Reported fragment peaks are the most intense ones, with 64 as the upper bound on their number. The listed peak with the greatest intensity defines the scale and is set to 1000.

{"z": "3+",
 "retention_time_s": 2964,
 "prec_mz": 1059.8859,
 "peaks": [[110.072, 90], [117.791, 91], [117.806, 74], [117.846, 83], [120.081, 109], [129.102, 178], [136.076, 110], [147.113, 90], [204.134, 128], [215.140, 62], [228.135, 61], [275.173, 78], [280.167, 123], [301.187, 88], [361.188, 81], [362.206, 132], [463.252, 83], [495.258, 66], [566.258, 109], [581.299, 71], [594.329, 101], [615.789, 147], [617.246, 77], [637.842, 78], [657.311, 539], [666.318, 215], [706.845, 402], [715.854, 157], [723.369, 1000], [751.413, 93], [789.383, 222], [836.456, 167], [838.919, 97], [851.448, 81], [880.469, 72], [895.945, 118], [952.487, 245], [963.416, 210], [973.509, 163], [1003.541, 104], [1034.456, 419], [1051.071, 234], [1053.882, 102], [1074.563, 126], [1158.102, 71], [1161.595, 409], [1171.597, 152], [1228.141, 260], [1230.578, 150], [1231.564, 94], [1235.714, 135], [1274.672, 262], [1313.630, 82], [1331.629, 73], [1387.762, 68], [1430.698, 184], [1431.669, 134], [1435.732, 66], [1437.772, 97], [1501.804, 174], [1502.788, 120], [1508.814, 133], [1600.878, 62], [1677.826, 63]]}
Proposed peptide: YGLRNDEDAPVTVFVNLISTHIPYTSAGK
Est. probability: 99%
Chemical formula: C143H221N37O45
Monoisotopic mass: 3176.6142 Da
Precursor mass error: +6.8 ppm
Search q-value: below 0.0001
Organism: Methanococcus maripaludis
Precursor neutral mass: 3176.636 Da
Matched peaks:
y1	147.113
y2	204.134
y3	275.173
y4	362.206
y5	463.252
y7	723.369
y8	836.456
y9	973.509
y10	1074.563
y11	1161.595
y11++	581.299
y12	1274.672
y12++	637.842
y13	1387.762
y14	1501.804
y14++	751.413
y15	1600.878
b8	963.416
b9	1034.456
b10++	566.258
b11	1230.578
b11++	615.789
b12	1331.629
b12++	666.318
b13	1430.698
b13++	715.854
b14++	789.383
b15++	838.919
b16++	895.945
b17++	952.487
b21++	1171.597
b22++	1228.141
y1-H2O	129.102
b12-H2O	1313.630
b12-H2O++	657.311
b13-H2O++	706.845
parent-H2O+++	1053.882
int. NL	228.135
int. FVN	361.188
H immonium	110.072
F immonium	120.081
Y immonium	136.076

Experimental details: Organisms in this study: Nitratidesulfovibrio vulgaris str. Hildenborough and Methanococcus maripaludis S2. Sample details: treatment: monoculture; material: whole cells; medium: CCMA medium, anaerobic, 37 °C; time: stationary phase. Proteolysis was carried out with trypsin. Data were collected with HCD fragmentation on Orbitrap Exploris 480.